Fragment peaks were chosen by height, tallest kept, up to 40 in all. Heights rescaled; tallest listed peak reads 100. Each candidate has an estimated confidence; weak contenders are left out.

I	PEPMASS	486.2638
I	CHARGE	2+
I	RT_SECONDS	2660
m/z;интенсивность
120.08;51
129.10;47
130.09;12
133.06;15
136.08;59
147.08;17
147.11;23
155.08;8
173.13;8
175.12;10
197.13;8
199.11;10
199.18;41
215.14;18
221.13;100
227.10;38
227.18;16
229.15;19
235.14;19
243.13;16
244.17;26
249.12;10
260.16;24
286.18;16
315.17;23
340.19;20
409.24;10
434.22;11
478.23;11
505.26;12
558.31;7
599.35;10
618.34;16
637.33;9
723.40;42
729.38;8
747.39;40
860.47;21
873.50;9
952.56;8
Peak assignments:
- y1 +K, 147.11
- y3 +YV, 409.24
- y6 +SVQ, 723.40
- b2 +TF, 249.12
- y1-H2O, 129.10
- y1-NH3, 130.09
- y2-NH3, 229.15
- a2, 221.13
- internal-SVQ, 315.17
- internal-SVQY, 478.23
- imm. F, 120.08
- imm. Y, 136.08
Call: TFSVQYVK (prob. 90%)
Monoisotopic mass: 970.5124 Da
Intensity explained: 47%
Backbone bonds with an ion: 3 of 7
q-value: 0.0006
Taxon: Fervidobacterium pennivorans
Measured neutral mass: 970.513 Da

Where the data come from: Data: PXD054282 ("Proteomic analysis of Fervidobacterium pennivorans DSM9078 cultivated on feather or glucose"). The sample material stems from Fervidobacterium pennivorans DSM 9078. The sample: strain: DSM 9078; genome: CP003260. The sample was digested using trypsin. MS instrument: Orbitrap Exploris 480.